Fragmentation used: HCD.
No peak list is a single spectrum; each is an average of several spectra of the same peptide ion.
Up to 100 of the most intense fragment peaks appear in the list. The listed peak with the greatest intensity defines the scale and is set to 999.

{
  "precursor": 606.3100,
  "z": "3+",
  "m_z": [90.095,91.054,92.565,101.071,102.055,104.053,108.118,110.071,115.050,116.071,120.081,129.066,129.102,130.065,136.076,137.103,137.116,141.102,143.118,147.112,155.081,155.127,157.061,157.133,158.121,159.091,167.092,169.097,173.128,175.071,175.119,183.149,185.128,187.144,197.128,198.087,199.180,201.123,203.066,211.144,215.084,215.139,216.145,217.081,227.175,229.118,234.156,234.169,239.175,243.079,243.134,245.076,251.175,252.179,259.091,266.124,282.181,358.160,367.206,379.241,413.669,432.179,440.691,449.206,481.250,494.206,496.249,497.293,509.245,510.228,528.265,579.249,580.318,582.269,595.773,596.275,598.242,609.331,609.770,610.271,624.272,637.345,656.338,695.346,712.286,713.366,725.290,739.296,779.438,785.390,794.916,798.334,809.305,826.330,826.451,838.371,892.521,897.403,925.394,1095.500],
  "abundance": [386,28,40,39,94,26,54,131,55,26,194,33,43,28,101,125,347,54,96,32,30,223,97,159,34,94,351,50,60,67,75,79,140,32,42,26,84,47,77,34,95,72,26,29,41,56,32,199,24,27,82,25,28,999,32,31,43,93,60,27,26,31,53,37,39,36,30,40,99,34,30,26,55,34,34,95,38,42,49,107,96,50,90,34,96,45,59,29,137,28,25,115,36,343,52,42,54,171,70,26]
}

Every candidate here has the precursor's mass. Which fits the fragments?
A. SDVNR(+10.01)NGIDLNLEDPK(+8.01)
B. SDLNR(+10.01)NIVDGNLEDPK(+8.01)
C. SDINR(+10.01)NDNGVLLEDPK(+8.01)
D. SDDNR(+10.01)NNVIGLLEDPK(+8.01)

Select D (SDDNR(+10.01)NNVIGLLEDPK(+8.01)). A count of matched b and y ions gives 7 for A, 6 for B, 7 for C and 14 for D.

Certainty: 0.99
Peak identities: 155.127 y1, 252.179 y2, 367.206 y3, 496.249 y4, 609.331 y5, 779.438 y7, 892.521 y8, 203.066 b2, 598.242 b5, 712.286 b6, 826.330 b7, 413.669 b7(2+), 925.394 b8, 1095.500 b10, 137.116 y1-H2O, 234.169 y2-H2O, 809.305 b7-NH3, 175.071 a2, 798.334 a7, 897.403 a8, 358.160 internal-LED, 509.245 internal-NR(+10.01)NN, 510.228 internal-DNR(+10.01)N, 102.055 imm. E